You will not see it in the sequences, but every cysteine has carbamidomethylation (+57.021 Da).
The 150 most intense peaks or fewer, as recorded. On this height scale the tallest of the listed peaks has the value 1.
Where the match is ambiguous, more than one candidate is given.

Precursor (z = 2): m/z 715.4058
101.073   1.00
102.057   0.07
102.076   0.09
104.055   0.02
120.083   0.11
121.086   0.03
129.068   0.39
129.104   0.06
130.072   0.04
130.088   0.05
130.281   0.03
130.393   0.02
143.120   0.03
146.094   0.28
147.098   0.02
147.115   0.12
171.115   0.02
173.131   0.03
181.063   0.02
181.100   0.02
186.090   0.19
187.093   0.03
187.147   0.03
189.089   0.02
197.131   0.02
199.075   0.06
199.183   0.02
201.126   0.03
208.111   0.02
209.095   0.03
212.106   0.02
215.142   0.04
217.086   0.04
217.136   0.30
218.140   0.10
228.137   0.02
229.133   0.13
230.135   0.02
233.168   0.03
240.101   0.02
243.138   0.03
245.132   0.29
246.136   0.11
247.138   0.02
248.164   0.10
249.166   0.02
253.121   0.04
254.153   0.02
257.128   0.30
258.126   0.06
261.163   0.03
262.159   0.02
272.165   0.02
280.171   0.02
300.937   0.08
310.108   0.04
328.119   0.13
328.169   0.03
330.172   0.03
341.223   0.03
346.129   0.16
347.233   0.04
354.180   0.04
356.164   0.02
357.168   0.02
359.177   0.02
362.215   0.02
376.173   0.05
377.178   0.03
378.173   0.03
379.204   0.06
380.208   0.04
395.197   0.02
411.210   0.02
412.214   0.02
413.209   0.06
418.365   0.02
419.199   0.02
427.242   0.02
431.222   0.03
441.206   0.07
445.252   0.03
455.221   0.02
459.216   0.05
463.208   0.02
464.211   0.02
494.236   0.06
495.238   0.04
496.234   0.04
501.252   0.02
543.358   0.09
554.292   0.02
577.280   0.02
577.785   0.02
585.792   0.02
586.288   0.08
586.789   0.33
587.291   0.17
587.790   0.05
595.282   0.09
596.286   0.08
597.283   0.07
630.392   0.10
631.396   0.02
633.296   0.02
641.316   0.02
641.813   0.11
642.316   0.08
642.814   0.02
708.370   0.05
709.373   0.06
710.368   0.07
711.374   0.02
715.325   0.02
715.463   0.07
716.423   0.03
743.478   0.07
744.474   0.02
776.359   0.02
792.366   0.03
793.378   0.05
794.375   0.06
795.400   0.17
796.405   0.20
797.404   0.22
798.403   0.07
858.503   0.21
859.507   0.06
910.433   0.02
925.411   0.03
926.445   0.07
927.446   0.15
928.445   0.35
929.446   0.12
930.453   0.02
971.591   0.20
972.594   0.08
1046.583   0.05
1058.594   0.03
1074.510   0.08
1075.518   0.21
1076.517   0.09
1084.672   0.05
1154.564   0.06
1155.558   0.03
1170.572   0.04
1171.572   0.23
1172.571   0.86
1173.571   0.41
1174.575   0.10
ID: ESEILDISPVTVK
Match confidence: 99%
Formula: C63H108N14O23 | Monoisotopic mass: 1428.7712 Da | Precursor mass error: +18.1 ppm | Order not fixed by the main ion series: E1-S2, P9-V10, T11-V12
Ions assigned: [(102.057, "a1"), (129.104, "y1-H2O"), (130.088, "y1-NH3"), (147.115, "y1"), (189.089, "a2"), (199.075, "b2-H2O"), (217.086, "b2"), (328.119, "b3-H2O"), (346.129, "b3"), (347.233, "y3"), (431.222, "a4"), (441.206, "b4-H2O"), (459.216, "b4"), (543.358, "y5"), (554.292, "b5-H2O"), (630.392, "y6"), (631.396, "y6 13C"), (743.478, "y7"), (858.503, "y8"), (859.507, "y8 13C"), (971.591, "y9"), (972.594, "y9 13C"), (1084.672, "y10")]
Further peaks fit a co-eluting peptide: AGQPFMSLTDMTK/2 at m/z 713.85, with b2 129.068, y2 248.164, b3 257.128, b4 354.180, y3 379.204, y4 494.236, b5 501.252, y5 595.282, y6 708.370, y7 795.400, y8 926.445, y10 1170.572

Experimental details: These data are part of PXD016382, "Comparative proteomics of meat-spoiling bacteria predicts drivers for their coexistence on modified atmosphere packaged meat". Recorded for this sample: material: bacterial cells; medium: meat simulation medium; time: exponential growth phase. Proteins were subjected to digestion with trypsin. Instrument: Q Exactive HF-X (fragmentation by HCD).